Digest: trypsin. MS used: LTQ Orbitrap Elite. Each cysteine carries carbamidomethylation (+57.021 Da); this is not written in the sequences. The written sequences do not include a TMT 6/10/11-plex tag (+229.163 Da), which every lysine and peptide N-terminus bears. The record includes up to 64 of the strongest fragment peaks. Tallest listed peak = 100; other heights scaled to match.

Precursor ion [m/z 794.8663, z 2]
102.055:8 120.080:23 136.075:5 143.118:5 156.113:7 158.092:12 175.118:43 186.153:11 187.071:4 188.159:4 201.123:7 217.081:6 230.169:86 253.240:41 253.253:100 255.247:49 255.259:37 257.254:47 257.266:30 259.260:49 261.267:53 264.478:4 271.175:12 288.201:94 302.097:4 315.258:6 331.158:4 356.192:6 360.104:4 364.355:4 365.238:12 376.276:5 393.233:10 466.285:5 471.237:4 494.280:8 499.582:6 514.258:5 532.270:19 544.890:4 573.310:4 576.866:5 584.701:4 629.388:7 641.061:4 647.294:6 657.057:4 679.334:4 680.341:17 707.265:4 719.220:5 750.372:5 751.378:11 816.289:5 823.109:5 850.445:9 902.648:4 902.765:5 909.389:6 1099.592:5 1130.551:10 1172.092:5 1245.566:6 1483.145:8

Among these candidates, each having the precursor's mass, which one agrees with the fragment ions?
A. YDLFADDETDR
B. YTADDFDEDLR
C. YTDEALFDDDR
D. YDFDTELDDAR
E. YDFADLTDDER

(B)
Matched ions (b and y): 2 for A, 8 for B, 3 for C, 2 for D and 2 for E.

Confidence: 99%
Annotation:
102.055  imm. E
120.080  imm. F
136.075  imm. Y
158.092  y1-NH3
175.118  y1
230.169  intact tag
271.175  y2-NH3
288.201  y2
302.097  int ADD
360.104  int DED
365.238  a1
393.233  b1
466.285  a2
494.280  b2
514.258  y4-H2O
532.270  y4
647.294  y5
680.341  b4
909.389  y7